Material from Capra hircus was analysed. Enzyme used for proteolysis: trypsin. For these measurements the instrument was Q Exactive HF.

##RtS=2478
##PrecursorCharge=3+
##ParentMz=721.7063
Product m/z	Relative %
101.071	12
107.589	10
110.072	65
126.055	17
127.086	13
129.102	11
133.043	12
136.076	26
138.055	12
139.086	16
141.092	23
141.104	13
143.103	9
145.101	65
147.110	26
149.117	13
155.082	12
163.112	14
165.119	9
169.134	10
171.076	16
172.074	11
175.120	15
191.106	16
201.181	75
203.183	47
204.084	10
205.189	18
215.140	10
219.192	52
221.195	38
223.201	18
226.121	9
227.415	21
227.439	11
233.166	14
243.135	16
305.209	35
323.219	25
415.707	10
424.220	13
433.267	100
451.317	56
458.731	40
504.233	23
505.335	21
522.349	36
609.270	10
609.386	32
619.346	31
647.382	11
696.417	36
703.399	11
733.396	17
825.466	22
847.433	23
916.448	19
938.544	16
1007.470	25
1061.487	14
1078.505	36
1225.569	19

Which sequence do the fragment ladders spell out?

Converting the precursor at m/z 721.7063 (3+) to neutral mass gives 2162.097 Da.

The y series is read from the C-terminus and starts from water plus a proton (19.018):
y1 451.317: +432.299 = K(+304.21)
y2 522.349: +71.032 = A
y3 609.386: +87.037 = S
y4 696.417: +87.031 = S
y5 825.466: +129.049 = E
y6 938.544: +113.078 = L/I
Intact peptide (MH+) less the final y ion: 1224.56 = unidentified residues

The b ladder begins at 1.007 (a proton) and is read from the N-terminus:
b1 433.267: +432.260 = Q with the terminal +304.21
b2 619.346: +186.079 = W
b3 733.396: +114.050 = N
b4 847.433: +114.037 = N
b5 1007.470: +160.037 = C(+57.02)
b6 1078.505: +71.035 = A
b7 1225.569: +147.064 = F

The sequence assigned to this spectrum is [iTRAQ8plex]-QWNNC[Carbamidomethyl]AFLESSAK[iTRAQ8plex], and its computed mass is 2162.104 Da. The masses do not tell L from I, so that choice is not read from the ladders.

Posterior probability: 99%
Assignments:
  101.07 imm. Q
  133.04 imm. C(cam)
  433.27 b1
  451.32 y1
  505.34 y2-NH3
  522.35 y2
  609.39 y3
  619.35 b2
  696.42 y4
  733.40 b3
  825.47 y5
  847.43 b4
  938.54 y6
  1007.47 b5
  1061.49 b6-NH3
  1078.51 b6
  1225.57 b7